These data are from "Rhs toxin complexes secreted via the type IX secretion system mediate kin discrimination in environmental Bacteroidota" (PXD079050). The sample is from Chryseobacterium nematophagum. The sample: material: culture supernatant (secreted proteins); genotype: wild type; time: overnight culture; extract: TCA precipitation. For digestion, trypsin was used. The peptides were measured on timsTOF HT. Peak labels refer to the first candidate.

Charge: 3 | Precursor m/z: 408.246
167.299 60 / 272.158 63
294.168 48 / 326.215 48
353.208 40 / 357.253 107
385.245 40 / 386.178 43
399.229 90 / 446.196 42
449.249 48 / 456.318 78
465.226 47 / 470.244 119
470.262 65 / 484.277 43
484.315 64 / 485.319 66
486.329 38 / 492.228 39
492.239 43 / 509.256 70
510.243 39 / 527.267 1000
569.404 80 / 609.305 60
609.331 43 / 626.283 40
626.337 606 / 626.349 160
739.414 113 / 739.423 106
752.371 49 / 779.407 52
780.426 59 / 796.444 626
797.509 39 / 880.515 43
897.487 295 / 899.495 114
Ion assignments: 470.244 [y4]; 527.267 [y5 +G]; 626.337 [y6 +V]; 739.423 [y7 +I]; 796.444 [y8 +G]; 897.487 [y9 +T]; 449.249 [y9++]; 484.315 [b5]; 294.168 [y2-H2O]; 509.256 [y5-H2O]; 510.243 [y5-NH3]; 609.305 [y6-NH3]; 779.407 [y8-NH3]; 456.318 [a5]; 272.158 [int(ITG)]; 385.245 [int(IITG)]
Top candidate: VIITGIVGGTHR
Conf.: near certain
Modifications: none; Chemical formula: C54H95N17O15; Intensity explained: 69%; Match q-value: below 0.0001; Neutral mass: 1221.716 Da